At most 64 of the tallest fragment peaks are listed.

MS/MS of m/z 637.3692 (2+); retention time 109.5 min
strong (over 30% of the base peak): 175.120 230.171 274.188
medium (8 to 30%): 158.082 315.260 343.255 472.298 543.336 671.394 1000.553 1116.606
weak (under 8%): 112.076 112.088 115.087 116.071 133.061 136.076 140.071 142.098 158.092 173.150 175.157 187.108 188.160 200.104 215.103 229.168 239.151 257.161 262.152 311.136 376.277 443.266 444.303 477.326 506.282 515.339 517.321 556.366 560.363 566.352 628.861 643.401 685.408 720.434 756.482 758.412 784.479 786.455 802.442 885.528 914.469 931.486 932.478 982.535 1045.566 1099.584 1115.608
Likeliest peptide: (tmt)-LEAQITDVR
Confidence in the match: 99%
Alternative assignments: none found
PTMs: a TMT 6/10/11-plex tag on the N-terminus
Molecular formula: C52[13C]4H97N14[15N]O18
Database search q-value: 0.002
From protein: Keratin, type I cytoskeletal 9 (KRT9, P35527)
Protein positions: 419-427
Species: Homo sapiens
Cleavage: one end was not made by the enzyme
Stretches of unproven order: none
Annotation: 112.088 is imm. R-NH3, 158.092 is y1-NH3, 175.120 is y1, 187.108 is DV-CO internal, 200.104 is AQ internal, 215.103 is DV internal, 230.171 is tag ion, 257.161 is y2-NH3, 274.188 is y2, 315.260 is a1, 343.255 is b1, 444.303 is a2, 472.298 is b2, 515.339 is a3, 543.336 is b3, 628.861 is p-NH3²⁺, 643.401 is a4, 671.394 is b4, 756.482 is a5, 784.479 is b5, 802.442 is y7, 885.528 is b6, 914.469 is y8-NH3, 931.486 is y8, 982.535 is b7-H2O, 1000.553 is b7

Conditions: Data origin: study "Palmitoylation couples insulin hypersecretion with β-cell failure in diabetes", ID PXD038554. The material is from Mus musculus. Protease: trypsin. The measurements were made on Q Exactive HF.